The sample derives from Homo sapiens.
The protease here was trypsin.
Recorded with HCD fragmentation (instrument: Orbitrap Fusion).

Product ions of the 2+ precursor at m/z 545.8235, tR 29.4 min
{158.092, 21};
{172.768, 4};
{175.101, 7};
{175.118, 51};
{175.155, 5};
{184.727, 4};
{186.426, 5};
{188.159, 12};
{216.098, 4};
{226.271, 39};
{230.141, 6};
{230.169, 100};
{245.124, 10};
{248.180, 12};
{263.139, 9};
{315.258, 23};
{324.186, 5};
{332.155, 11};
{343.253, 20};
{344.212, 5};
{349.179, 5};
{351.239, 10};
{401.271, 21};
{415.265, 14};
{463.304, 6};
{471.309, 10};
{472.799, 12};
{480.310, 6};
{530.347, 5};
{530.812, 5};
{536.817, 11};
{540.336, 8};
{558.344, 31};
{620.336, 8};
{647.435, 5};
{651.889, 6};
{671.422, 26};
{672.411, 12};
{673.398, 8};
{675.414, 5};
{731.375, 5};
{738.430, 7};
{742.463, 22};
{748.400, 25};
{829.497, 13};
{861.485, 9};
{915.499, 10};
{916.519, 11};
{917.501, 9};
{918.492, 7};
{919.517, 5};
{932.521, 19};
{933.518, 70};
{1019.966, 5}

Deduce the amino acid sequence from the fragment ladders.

Precursor neutral mass is 1089.632 Da (m/z 545.8235, charge state 2+).

y ions read from the C-terminal end; the starting point is water plus a proton (19.018):
y1 175.118: +156.100 = R
y3 349.179: +174.061 = a mass that would fit S + S
y? 620.336: +271.157 = an unread stretch
y? 748.400: +128.064 = Q
The gap from the last y ion to the whole peptide (MH+) is 342.24, which corresponds to L/I with the terminal +229.16

We read the b series from the N-terminus, starting from a proton (1.007):
b1 343.253: +342.246 = L/I with the terminal +229.16
b2 471.309: +128.056 = Q
b3 558.344: +87.035 = S
b4 671.422: +113.078 = L/I
b5 742.463: +71.041 = A
b6 829.497: +87.034 = S
b7 916.519: +87.022 = S
Remaining mass between the last b ion and MH+ - H2O: 156.11 = R

Peptide: [TMT6plex]-IQSLASSR | calculated mass: 1089.635 Da. The steps do not tell L from I, so the letters chosen there are not shown by the ladders.

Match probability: 0.99
Peak identities:
- y1-NH3, 158.092
- y1, 175.118
- internal QS, 216.098
- intact tag, 230.169
- y2-NH3, 245.124
- a1, 315.258
- y3-NH3, 332.155
- b1, 343.253
- y3, 349.179
- b2, 471.309
- a3, 530.347
- precursor-H2O²⁺, 536.817
- b3-H2O, 540.336
- b3, 558.344
- y6, 620.336
- b4, 671.422
- y7-NH3, 731.375
- b5, 742.463
- y7, 748.400
- b6, 829.497
- b7, 916.519